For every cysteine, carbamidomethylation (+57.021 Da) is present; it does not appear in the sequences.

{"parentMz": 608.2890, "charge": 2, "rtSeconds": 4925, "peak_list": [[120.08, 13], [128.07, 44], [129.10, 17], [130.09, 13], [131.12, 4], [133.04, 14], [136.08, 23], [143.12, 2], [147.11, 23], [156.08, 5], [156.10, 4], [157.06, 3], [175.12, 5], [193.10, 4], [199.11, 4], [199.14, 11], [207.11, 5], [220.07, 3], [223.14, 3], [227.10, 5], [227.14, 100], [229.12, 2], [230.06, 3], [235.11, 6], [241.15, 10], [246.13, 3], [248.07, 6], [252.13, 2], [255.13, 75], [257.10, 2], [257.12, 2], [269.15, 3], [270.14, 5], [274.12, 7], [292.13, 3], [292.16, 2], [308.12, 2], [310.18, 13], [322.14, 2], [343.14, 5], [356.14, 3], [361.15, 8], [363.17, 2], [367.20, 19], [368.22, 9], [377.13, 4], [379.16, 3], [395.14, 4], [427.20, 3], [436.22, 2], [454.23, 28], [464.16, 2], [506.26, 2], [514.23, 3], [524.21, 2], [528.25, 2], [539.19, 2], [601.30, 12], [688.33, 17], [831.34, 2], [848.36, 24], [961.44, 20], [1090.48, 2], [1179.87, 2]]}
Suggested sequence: [+26.0157]-VELCSFSGYK
Confidence: strong, 90%
Modifications: an acetaldehyde adduct on the N-terminus
Monoisotopic mass: 1214.5642 Da
Explained intensity: 78%
Protein match: Large ribosomal subunit protein eL24 (RPL24, P83731)
Interpreted peaks: 120.08 immonium F; 129.10 y1-H2O; 130.09 y1-NH3; 133.04 immonium C(cam); 136.08 immonium Y; 147.11 y1; 207.11 int SF-CO; 220.07 int CS-CO; 227.14 a2; 230.06 int CS-H2O; 235.11 int SF; 246.13 int LC-CO; 248.07 int CS; 255.13 b2; 274.12 int LC; 292.13 int FSG; 292.16 y2-H2O; 308.12 int SGY; 310.18 y2; 322.14 int SFS; 343.14 int LCS-H2O; 361.15 int LCS; 367.20 y3; 368.22 b3; 377.13 int CSF-H2O; 379.16 int SFSG; 395.14 int CSF; 436.22 y4-H2O; 454.23 y4; 528.25 b4; 601.30 y5; 688.33 y6; 831.34 y7-NH3; 848.36 y7; 961.44 y8; 1090.48 y9

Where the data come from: Sampled organism(s): Homo sapiens. The sample: strain: OCI-AML5; material: cells. The protein sample was treated with trypsin for digestion. How were the spectra acquired? On Q Exactive HF, using HCD.